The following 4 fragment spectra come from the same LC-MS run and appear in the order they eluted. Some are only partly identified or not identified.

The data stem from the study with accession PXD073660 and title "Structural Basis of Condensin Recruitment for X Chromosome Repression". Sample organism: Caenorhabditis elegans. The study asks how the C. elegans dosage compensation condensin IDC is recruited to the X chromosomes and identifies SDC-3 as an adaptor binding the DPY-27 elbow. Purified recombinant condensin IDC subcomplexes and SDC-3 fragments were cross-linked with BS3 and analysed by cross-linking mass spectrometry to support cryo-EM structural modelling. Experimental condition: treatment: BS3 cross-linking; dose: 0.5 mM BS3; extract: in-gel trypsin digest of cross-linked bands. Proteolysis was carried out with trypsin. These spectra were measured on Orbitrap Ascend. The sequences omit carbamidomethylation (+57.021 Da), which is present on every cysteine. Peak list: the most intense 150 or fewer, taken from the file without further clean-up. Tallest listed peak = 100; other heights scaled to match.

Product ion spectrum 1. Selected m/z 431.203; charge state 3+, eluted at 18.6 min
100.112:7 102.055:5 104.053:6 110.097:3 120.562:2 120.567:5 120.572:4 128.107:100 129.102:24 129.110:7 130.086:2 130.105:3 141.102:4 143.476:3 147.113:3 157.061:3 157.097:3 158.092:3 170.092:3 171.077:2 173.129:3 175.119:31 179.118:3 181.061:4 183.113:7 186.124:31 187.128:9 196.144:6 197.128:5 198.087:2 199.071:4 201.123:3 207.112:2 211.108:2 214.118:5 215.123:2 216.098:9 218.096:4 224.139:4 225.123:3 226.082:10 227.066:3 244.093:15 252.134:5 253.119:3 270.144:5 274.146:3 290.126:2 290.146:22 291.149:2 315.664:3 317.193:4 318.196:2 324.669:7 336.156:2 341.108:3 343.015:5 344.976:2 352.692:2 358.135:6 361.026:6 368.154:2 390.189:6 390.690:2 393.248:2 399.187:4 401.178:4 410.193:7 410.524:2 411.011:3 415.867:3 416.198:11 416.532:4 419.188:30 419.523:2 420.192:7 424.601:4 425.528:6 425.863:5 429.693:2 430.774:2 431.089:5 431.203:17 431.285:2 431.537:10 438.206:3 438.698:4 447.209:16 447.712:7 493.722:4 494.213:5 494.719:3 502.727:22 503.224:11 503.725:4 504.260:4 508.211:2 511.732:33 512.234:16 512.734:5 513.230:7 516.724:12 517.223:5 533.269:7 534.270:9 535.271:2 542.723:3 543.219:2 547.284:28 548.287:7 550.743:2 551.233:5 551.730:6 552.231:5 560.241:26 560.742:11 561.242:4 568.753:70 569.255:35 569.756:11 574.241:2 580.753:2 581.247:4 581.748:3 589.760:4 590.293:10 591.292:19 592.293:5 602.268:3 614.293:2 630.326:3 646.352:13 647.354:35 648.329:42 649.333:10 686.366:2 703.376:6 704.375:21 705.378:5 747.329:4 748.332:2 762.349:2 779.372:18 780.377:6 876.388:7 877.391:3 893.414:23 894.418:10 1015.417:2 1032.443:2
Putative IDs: {"(+42.01)-INENMTKEDR": "90%"}
Annotation: 175.12: y1, 290.15: y2, 419.19: y3, 547.28: y4, 274.15: y4++, 648.33: y5, 324.67: y5++, 779.37: y6, 390.19: y6++, 893.41: y7, 447.21: y7++, 511.73: y8++, 568.75: y9++, 270.14: b2, 399.19: b3, 513.23: b4, 158.09: y1-NH3, 401.18: y3-H2O, 630.33: y5-H2O, 315.66: y5-H2O++, 762.35: y6-NH3, 876.39: y7-NH3, 438.21: y7-H2O++, 438.70: y7-NH3++, 502.73: y8-H2O++, 560.24: y9-NH3++, 252.13: b2-H2O, 253.12: b2-NH3, 128.11: a1, 425.53: p-NH3+++, 431.20: p+++, 216.10: int. NE-CO, 226.08: int. NE-H2O, 244.09: int. NE, 358.14: int. NEN, 102.06: imm. E, 104.05: imm. M, 129.11: a1 13C, 291.15: y2 13C, 390.69: y6++ 13C, 420.19: y3 13C, 425.86: p-NH3+++ 13C, 431.54: p+++ 13C, 447.71: y7++ 13C, 503.22: y8-H2O++ 13C, 503.73: y8-H2O++ 13C2, 512.23: y8++ 13C, 512.73: y8++ 13C2, 548.29: y4 13C, 560.74: y9-NH3++ 13C, 561.24: y9-NH3++ 13C2, 569.26: y9++ 13C, 569.76: y9++ 13C2, 649.33: y5 13C, 780.38: y6 13C, 877.39: y7-NH3 13C, 894.42: y7 13C

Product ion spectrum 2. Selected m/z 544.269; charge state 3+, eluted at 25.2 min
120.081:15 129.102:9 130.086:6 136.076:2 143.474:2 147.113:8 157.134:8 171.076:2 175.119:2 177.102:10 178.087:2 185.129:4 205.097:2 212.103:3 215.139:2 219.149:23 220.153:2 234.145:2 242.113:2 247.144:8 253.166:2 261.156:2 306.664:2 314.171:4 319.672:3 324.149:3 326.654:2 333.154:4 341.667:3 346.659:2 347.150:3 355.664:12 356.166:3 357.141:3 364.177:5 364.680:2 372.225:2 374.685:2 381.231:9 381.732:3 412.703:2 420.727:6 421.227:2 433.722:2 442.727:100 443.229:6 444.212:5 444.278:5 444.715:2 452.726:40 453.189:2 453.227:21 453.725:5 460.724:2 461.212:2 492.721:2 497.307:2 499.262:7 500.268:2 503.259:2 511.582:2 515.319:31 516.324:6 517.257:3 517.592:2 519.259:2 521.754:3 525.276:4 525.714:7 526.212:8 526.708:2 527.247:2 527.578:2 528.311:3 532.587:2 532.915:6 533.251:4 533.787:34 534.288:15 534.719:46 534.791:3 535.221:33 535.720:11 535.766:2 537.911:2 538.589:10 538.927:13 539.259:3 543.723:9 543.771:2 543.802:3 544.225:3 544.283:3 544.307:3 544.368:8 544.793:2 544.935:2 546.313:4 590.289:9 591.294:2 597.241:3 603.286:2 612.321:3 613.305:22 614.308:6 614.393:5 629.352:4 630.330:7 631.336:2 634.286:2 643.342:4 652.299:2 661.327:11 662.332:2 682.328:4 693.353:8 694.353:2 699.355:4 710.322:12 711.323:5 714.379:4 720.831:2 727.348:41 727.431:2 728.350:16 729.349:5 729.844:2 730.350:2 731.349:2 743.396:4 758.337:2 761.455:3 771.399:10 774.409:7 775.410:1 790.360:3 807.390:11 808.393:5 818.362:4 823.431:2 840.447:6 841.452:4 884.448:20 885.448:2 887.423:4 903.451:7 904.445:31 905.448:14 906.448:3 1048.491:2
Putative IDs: {"IRNDNNPNM(+15.99)SGVK(+27.99)K": "30%", "IRNDNNPNM(+15.99)S(+27.99)GVKK": "10%", "something else": "60%"}
The doubt is over which residue is modified.
Annotation (top candidate): 147.11: y1, 546.31: y5, 693.35: y6, 807.39: y7, 904.45: y8, 452.73: y8++, 499.26: b4, 613.31: b5, 727.35: b6, 364.18: b6++, 412.70: b7++, 129.10: y1-H2O, 130.09: y1-NH3, 528.31: y5-H2O, 790.36: y7-NH3, 887.42: y8-NH3, 444.21: y8-NH3++, 253.17: b2-NH3, 710.32: b6-NH3, 355.66: b6-NH3++, 460.72: b8-H2O++, 461.21: b8-NH3++, 534.72: b9-NH3++, 699.36: a6, 538.59: p-NH3+++, 356.17: b6-NH3++ 13C, 364.68: b6++ 13C, 444.72: y8-NH3++ 13C, 453.23: y8++ 13C, 453.73: y8++ 13C2, 500.27: b4 13C, 535.22: b9-NH3++ 13C, 535.72: b9-NH3++ 13C2, 538.93: p-NH3+++ 13C, 539.26: p-NH3+++ 13C2, 614.31: b5 13C, 694.35: y6 13C, 711.32: b6-NH3 13C, 728.35: b6 13C, 729.35: b6 13C2, 730.35: b6 13C3, 808.39: y7 13C, 905.45: y8 13C, 906.45: y8 13C2

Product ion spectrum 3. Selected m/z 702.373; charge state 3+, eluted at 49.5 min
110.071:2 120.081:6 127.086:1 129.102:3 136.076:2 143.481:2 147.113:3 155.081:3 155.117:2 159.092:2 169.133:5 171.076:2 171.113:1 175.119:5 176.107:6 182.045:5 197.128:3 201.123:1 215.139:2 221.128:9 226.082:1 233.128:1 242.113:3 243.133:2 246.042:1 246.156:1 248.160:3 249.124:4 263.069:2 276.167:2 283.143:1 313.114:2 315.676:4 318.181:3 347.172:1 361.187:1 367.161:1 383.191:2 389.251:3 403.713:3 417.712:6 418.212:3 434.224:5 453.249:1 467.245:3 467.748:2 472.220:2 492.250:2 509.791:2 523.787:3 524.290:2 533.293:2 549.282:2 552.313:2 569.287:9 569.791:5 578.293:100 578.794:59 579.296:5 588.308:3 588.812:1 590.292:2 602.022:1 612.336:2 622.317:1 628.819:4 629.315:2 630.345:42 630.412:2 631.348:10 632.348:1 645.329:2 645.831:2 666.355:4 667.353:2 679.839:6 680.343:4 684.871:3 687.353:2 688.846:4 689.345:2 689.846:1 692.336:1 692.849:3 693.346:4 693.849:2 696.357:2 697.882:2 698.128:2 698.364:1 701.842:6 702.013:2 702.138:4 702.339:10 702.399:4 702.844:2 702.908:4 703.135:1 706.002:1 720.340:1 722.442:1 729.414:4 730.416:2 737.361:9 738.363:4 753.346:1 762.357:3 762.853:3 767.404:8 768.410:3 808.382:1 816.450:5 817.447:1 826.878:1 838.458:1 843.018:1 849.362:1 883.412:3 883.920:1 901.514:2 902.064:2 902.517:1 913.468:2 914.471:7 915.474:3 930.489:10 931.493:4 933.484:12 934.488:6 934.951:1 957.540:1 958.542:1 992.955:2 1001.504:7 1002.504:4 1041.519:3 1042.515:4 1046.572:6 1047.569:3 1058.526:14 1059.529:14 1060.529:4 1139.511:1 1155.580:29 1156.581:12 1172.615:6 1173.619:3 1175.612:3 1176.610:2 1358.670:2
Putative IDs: {"(+26.02)-YKSGQFPVIENSVPVGETK": "70%", "something else": "30%"}
Annotation: 147.11: y1, 248.16: y2, 434.22: y4, 533.29: y5, 630.35: y6, 315.68: y6++, 729.41: y7, 816.45: y8, 930.49: y9, 1172.62: y11, 684.87: y13++, 318.18: b2, 590.29: b5, 737.36: b6, 417.71: b7++, 933.48: b8, 467.25: b8++, 1046.57: b9, 523.79: b9++, 1175.61: b10, 588.31: b10++, 645.33: b11++, 688.85: b12++, 129.10: y1-H2O, 612.34: y6-H2O, 913.47: y9-NH3, 1041.52: y10-H2O, 1155.58: y11-NH3, 578.29: y11-NH3++, 720.34: b6-NH3, 1358.67: b12-H2O, 679.84: b12-H2O++, 169.13: int. PV-CO, 197.13: int. PV, 215.14: int. IE-CO, 243.13: int. IE, 383.19: int. PVGE, 120.08: imm. F, 136.08: imm. Y, 418.21: b7++ 13C, 467.75: b8++ 13C, 524.29: b9++ 13C, 578.79: y11-NH3++ 13C, 579.30: y11-NH3++ 13C2, 588.81: b10++ 13C, 631.35: y6 13C, 632.35: y6 13C2, 645.83: b11++ 13C, 680.34: b12-H2O++ 13C, 689.35: b12++ 13C, 689.85: b12++ 13C2, 730.42: y7 13C, 738.36: b6 13C, 817.45: y8 13C, 931.49: y9 13C, 934.49: b8 13C, 1042.52: y10-H2O 13C, 1047.57: b9 13C, 1156.58: y11-NH3 13C, 1173.62: y11 13C, 1176.61: b10 13C

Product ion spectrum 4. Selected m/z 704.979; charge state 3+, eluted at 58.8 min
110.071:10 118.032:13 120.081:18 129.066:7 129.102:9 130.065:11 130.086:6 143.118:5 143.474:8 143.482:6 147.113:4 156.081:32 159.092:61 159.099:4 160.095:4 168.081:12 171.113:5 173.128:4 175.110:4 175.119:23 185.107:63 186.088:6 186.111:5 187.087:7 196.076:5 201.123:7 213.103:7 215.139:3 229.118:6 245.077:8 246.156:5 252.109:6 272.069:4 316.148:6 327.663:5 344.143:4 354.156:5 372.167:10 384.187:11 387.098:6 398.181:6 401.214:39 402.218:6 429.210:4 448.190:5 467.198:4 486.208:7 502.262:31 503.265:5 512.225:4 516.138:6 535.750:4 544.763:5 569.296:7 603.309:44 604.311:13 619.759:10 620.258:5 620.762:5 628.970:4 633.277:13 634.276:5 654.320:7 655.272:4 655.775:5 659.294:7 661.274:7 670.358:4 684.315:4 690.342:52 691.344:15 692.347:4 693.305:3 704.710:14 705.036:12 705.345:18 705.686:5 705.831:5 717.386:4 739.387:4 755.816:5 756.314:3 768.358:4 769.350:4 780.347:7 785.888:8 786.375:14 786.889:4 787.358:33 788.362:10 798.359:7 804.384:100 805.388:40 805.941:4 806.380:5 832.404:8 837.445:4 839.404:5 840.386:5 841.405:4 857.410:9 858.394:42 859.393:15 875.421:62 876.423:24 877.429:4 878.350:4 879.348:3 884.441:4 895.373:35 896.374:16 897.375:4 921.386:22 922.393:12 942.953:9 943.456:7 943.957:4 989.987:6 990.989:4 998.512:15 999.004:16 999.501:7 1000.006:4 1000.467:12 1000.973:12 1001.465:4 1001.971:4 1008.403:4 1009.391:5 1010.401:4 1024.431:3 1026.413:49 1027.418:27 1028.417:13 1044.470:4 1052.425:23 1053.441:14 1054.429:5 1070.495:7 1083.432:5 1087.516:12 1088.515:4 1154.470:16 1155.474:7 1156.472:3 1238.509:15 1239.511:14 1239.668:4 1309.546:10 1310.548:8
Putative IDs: unidentified